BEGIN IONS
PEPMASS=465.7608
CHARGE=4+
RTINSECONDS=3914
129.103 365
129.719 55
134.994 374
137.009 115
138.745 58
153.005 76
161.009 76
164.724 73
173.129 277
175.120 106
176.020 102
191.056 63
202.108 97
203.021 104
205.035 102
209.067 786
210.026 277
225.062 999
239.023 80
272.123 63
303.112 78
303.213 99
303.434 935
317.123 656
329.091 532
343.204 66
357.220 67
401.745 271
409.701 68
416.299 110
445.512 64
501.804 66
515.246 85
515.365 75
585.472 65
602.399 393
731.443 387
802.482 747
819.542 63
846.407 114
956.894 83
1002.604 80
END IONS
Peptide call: VGDVKDPFSIAESVLKR
Certainty: 99%
Alternatives: n/a
Explained intensity: 30%
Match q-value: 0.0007
Taxon: Drosophila virilis
Marked peaks:
129.103,a2
175.120,y1
272.123,b3
303.213,y2
357.220,y6-H2O++
401.745,y7++
416.299,y3
501.804,y9++
515.365,y4
602.399,y5
731.443,y6
802.482,y7
1002.604,y9

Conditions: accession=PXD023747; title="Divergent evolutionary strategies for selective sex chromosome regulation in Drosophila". The sample comes from Drosophila virilis. The study asks how the dosage compensation complex selects X-chromosome binding sites in Drosophila virilis compared with D. melanogaster. FLAG-tagged virilis MSL2 was affinity-purified and its interacting proteins identified by label-free mass spectrometry against FLAG-only control pull-downs, with 4 biological replicates each. Sample details: treatment: FLAG pull-down of MSL2vir-FLAG; extract: anti-FLAG affinity purification, on-bead tryptic digest. Proteolytic enzyme: trypsin. Instrument: Q Exactive HF (fragmentation by HCD).